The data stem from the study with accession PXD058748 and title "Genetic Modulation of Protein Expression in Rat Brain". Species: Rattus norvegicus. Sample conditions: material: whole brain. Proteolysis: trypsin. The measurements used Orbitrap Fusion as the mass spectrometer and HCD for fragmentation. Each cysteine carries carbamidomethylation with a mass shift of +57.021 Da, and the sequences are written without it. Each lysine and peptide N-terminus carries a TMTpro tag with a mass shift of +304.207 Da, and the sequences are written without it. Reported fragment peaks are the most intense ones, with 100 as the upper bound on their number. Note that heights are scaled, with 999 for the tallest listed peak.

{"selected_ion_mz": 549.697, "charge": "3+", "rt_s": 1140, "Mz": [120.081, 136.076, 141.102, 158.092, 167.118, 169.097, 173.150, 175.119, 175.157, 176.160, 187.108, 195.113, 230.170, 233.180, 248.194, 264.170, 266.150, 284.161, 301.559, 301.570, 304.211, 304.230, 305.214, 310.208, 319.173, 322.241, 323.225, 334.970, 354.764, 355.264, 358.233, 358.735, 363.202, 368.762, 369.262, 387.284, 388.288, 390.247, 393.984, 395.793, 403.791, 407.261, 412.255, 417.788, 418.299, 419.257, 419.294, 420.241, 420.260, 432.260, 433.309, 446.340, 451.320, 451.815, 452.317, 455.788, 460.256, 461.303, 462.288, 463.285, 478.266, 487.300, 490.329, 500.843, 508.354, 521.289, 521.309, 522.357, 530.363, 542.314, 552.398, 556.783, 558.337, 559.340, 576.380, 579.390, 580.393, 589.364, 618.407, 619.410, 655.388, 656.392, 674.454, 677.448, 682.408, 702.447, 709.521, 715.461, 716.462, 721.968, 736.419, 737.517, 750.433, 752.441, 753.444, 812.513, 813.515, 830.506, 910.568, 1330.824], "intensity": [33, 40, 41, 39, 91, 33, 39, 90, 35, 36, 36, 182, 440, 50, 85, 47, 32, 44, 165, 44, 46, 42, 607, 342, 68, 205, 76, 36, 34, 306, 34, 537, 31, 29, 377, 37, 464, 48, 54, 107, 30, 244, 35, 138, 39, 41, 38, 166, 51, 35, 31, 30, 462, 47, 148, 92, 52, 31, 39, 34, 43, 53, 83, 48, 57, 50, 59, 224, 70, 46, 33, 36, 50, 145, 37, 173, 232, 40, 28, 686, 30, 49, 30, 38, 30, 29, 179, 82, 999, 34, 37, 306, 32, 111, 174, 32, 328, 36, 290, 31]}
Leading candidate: KPPPPAK [near certain, 99%]
Chemical formula: C59[13C]21H134N12[15N]6O17
Monoisotopic mass: 1646.0701 Da
Explained intensity: 53%
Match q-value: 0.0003
Protein: CD2-associated protein (Cd2ap, F1LRS8)
Fragment matches:
141.102  PA-CO internal
167.118  PP-CO internal
169.097  PA internal
195.113  PP internal
266.150  PPA internal
305.214  intact tag
310.208  y3++
358.735  y4++
363.202  PPPA internal
369.262  b1++
407.261  y5++
417.788  b2++
433.309  y1-H2O+
451.320  y1+
455.788  y6++
460.256  PPPPA internal
522.357  y2+
619.410  y3+
709.521  a1+
716.462  y4+
737.517  b1+
813.515  y5+
910.568  y6+